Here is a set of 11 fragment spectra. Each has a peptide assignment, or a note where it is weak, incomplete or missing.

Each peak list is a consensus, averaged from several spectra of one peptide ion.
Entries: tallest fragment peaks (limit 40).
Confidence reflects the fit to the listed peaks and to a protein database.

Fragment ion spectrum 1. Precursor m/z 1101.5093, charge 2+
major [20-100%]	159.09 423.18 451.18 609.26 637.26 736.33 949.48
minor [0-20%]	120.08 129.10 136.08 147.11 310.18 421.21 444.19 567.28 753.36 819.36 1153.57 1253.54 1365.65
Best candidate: C(pyrocam)AVHWVTPDGFPVWQEYK - 99%
Residues the ladder does not order: C1-H4, P8-D9, G10-F11, P12-V13, Q15-E16
Peak assignments:
y1	147.11
y2	310.18
y4	567.28
y5	753.36
y7	949.48
y9	1153.57
y11	1365.65
b4	451.18
b5	637.26
b6	736.33
b11	1253.54
y1-H2O	129.10
y3-H2O	421.21
b7-H2O	819.36
a4	423.18
a5	609.26
internal WQE	444.19
imm. F	120.08
imm. Y	136.08
imm. W	159.09

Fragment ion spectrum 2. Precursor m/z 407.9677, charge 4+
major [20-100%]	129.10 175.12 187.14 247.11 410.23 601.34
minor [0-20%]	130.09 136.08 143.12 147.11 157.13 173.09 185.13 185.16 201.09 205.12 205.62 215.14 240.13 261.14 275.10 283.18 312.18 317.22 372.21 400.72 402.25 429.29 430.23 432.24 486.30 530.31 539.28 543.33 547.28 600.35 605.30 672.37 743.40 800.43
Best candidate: ATKEPIKNEAN(deam)N(deam)GLK - 80%; or ATKEPIKN(deam)EANN(deam)GLK - 10%
Too few site-determining ions to place the modification firmly.
Peak assignments (top candidate):
y1	147.11
y3	317.22
y4	432.24
y5	547.28
b2	173.09
b4	430.23
y1-H2O	129.10
y1-NH3	130.09
b3-H2O	283.18

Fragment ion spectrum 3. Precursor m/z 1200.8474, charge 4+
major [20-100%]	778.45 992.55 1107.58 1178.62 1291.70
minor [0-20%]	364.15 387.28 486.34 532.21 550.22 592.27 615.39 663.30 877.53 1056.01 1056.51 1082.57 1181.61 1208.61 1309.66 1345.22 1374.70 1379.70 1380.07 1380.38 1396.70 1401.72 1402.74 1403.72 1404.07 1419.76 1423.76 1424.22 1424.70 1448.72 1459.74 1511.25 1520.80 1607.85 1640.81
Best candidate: DISFEAPN(deam)APHVFQKDWQPEVKLDLDTASTQLADDVYEVVLR - 90%
Residues the ladder does not order: D1-E5, P7-Q18, P19-D26, T27-A28, V40-R42
Peak assignments:
y3	387.28
y4	486.34
y5	615.39
y6	778.45
y7	877.53
y8	992.55
y9	1107.58
y10	1178.62
y11	1291.70
y12	1419.76
y13	1520.80
y14	1607.85
y24++	1345.22
y37+++	1403.72
b5	592.27
b6	663.30
b18++	1056.51
b26++	1511.25
b29++	1640.81
y12-NH3	1402.74
internal SFE	364.15
y37+++ M+1	1404.07

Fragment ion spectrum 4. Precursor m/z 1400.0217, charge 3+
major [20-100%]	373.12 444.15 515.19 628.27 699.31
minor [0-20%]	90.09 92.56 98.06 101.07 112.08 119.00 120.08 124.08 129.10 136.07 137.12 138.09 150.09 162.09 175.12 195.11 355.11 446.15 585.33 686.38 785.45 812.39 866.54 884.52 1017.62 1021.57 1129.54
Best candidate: C(pyrocam)TQAALALAELC(cam)YN(deam)TLLEEGEKAMLAAEQHVVTPALER - 90%
Residues the ladder does not order: C1-Q3, A9-Q29, P34-E37
Peak assignments:
y1	175.12
y5	585.33
y6	686.38
y7	785.45
y8	884.52
y9	1021.57
b3	373.12
b4	444.15
b5	515.19
b6	628.27
b7	699.31
b8	812.39
b3-H2O	355.11
imm. Q	101.07
imm. Y	136.07

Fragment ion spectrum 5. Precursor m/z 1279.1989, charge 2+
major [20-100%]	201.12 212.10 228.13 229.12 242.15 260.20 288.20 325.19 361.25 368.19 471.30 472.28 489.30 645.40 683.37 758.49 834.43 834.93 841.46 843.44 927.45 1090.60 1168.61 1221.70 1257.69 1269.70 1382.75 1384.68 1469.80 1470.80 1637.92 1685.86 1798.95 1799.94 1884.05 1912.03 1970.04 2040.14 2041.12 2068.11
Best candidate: DIANTGLRPVMTLSSEIIGVQ(deam)TLK - 70%; or DIAN(deam)TGLRPVMTLSSEIIGVQTLK - 30%
Too few site-determining ions to place the modification firmly.
Peak assignments (top candidate):
y2	260.20
y3	361.25
y23++	1221.70
b2	229.12
b8	841.46
b11	1168.61
b12	1269.70
b13	1382.75
b14	1469.80
b16	1685.86
b16++	843.44
b17	1798.95
b18	1912.03
b20	2068.11
y4-H2O	472.28
b13-NH3++	683.37
b16-H2O++	834.43
b16-NH3++	834.93
a2	201.12
a18	1884.05
a20	2040.14
b14 M+1	1470.80
b17 M+1	1799.94
a20 M+1	2041.12

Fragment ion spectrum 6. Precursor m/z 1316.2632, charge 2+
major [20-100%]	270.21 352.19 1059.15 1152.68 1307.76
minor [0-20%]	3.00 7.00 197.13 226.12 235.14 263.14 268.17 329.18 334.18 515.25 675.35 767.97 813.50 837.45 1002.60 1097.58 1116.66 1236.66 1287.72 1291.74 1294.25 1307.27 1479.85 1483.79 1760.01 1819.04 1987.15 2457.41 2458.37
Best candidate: ATINDIGGILELIRPLEQQGILVR - 90%
Residues the ladder does not order: A1-N4, G7-E11, L12-R14, P15-E17, Q18-V23
Peak assignments:
y7	813.50
y10	1152.68
y13++	767.97
y18++	1002.60
y19++	1059.15
y20++	1116.66
b5	515.25
b11	1097.58
b14	1479.85
b17	1819.04
b23	2457.41
y11-NH3	1291.74
b3-H2O	268.17
b9-H2O	837.45
precursor-H2O++	1307.27
precursor-NH3++	1307.76
internal TIN	329.18

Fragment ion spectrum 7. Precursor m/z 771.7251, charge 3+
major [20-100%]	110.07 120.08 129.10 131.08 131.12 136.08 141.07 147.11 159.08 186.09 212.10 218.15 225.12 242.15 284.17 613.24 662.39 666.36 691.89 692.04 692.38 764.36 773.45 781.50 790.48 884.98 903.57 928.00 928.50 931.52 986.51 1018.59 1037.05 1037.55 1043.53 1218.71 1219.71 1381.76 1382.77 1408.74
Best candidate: ASANDSGDTLYSIDIKPIYAAK - 90%
Residues the ladder does not order: A1-S2, A3-D5, S6-L10, S12-I13, P17-A20
Peak assignments:
y1	147.11
y2	218.15
y6	662.39
y7	790.48
y8	903.57
y9	1018.59
y11	1218.71
y12	1381.76
y17++	928.00
b2	159.08
y1-H2O	129.10
y7-NH3	773.45
b2-H2O	141.07
b3-H2O	212.10
a2	131.08
imm. Y	136.08
y17++ M+1	928.50
y11 M+1	1219.71
y12 M+1	1382.77

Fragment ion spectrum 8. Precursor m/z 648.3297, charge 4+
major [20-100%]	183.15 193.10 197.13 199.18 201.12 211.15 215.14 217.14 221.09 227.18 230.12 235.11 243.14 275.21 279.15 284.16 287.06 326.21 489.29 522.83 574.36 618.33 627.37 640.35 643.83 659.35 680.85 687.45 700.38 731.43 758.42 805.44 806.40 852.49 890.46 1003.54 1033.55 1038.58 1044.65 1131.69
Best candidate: DFKAGVLNEQQAQELIDHFIM(ox)K - 60%
Peak assignments:
y6	806.40
y11++	680.85
b6	618.33
b7	731.43
y5-CH4SO	627.37
a2	235.11
precursor-H2O++++	643.83

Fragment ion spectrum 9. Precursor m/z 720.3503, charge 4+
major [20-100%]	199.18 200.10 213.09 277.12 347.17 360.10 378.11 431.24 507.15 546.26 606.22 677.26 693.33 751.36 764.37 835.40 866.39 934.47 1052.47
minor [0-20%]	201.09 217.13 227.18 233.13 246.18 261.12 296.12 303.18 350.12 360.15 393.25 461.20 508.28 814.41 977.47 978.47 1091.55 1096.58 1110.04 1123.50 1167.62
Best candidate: AQFPDTPYIARPGNINAWDNEDFVK - 90%
Residues the ladder does not order: A1-Q2, P4-T6, P7-N16, N20-E21, V24-K25
Peak assignments:
y2	246.18
y3	393.25
y4	508.28
y6	751.36
y7	866.39
y8	1052.47
y9	1123.50
y19++	1110.04
b2	200.10
b3	347.17
internal FPD	360.15
internal FPDT	461.20

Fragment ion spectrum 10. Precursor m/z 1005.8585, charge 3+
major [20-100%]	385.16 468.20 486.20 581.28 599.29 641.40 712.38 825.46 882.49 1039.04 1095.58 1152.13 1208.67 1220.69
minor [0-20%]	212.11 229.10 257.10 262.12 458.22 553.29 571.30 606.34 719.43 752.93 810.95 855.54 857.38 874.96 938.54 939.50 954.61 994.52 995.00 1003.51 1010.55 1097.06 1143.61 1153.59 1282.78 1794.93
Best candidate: C(pyrocam)LQTLLLLAQ(deam)EEDRQPLQYLNAFVR - 98%
Residues the ladder does not order: C1-L2, A9-Q10, E12-D13, R14-Q15, P16-L17, N21-R25
Peak assignments:
y5	606.34
y6	719.43
y7	882.49
y8	1010.55
y10	1220.69
y12++	752.93
y14++	874.96
y15++	939.50
b2	257.10
b3	385.16
b4	486.20
b5	599.29
b6	712.38
b7	825.46
b8	938.54
y19-H2O++	1143.61
b4-H2O	468.20
b5-H2O	581.28
b17-H2O++	994.52
b17-NH3++	995.00
a2	229.10
a4	458.22
a5	571.30

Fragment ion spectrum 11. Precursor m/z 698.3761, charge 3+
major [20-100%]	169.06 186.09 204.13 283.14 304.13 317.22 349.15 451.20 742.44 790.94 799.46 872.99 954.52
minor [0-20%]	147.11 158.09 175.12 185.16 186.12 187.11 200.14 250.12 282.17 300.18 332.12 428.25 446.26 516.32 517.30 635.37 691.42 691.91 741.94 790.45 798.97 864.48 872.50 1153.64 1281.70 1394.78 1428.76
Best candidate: ANYFNTLN(deam)LRQQLAQLGK - 80%; or ANYFN(deam)TLNLRQQLAQLGK - 10%
Too few site-determining ions to place the modification firmly.
Peak assignments (top candidate):
y1	147.11
y2	204.13
y3	317.22
y5	516.32
y11++	635.37
y12++	691.91
y13++	742.44
y14++	799.46
y15++	872.99
y16++	954.52
b2	186.09
b3	349.15
y2-H2O	186.12
y2-NH3	187.11
y4-NH3	428.25
y14-H2O++	790.45
y14-NH3++	790.94
y15-NH3++	864.48
b2-NH3	169.06
b3-NH3	332.12
a2	158.09

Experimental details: The sample originates from Escherichia coli. MS2 fragmentation method: HCD.